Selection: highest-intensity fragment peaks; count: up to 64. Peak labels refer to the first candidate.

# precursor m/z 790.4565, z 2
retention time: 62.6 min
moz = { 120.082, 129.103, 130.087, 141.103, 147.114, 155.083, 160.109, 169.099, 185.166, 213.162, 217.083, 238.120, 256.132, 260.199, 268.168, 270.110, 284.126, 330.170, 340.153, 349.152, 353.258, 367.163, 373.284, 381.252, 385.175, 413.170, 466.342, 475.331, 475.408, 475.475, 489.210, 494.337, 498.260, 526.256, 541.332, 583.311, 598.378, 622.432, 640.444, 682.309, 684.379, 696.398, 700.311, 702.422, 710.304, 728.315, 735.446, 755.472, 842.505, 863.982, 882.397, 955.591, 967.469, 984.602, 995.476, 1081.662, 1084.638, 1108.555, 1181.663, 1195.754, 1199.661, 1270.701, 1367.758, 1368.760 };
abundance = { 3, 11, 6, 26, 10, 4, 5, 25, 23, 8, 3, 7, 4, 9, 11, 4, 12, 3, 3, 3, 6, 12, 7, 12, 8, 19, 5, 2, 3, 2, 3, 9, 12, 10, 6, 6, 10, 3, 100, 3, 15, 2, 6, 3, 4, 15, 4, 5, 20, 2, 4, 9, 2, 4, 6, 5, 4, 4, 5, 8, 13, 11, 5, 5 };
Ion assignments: y(1) +K 147.11, y(2) +L 260.20, y(3) +L 373.28, y(6) +PGL 640.44, y(7) +D 755.47, y(8) +S 842.51, y(9) +L 955.59, y(10) +E 1084.64, y(11) +S[Formyl] 1199.66, y(12) +A 1270.70, y(13) +P 1367.76, y(13)++ 684.38, b(2) +VL 213.16, b(4) +PA 381.25, y(1)-H2O 129.10, y(1)-NH3 130.09, a(2) 185.17, a(4) 353.26, int PA-CO 141.10, int PG 155.08, int PA 169.10, int PGL 268.17, int DPG 270.11, int PAS[Formyl] 284.13, int ELS 330.17, int PAS[Formyl]E 413.17, int PGLLL 494.34, int PAS[Formyl]EL 526.26, y(13) isotope 1368.76
Peptide matches: {"VLPAS[Formyl]ELSDPGLLLK": 0.90}
Modifications: formylation on S5
Elemental formula: C72H122N16O23
Calculated monoisotopic mass: 1578.8869 Da
Precursor error: +7.3 ppm
Explained intensity: 69%
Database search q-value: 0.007
Protein match: Protein SLX4IP (SLX4IP, Q5VYV7)
Location: 333-347
Organism: Homo sapiens
Measured neutral mass: 1578.898 Da

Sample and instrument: The sample material stems from Homo sapiens. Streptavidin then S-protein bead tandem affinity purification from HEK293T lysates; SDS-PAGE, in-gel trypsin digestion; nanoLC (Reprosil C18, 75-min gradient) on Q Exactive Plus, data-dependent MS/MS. Sample conditions: strain: HEK293T; material: cells; genotype: stable expression of C-terminal SFB-tagged SLX4IP; treatment: untreated; extract: tandem affinity purification (streptavidin and S-protein beads). Enzyme used for proteolysis: trypsin. Dissociation method: HCD.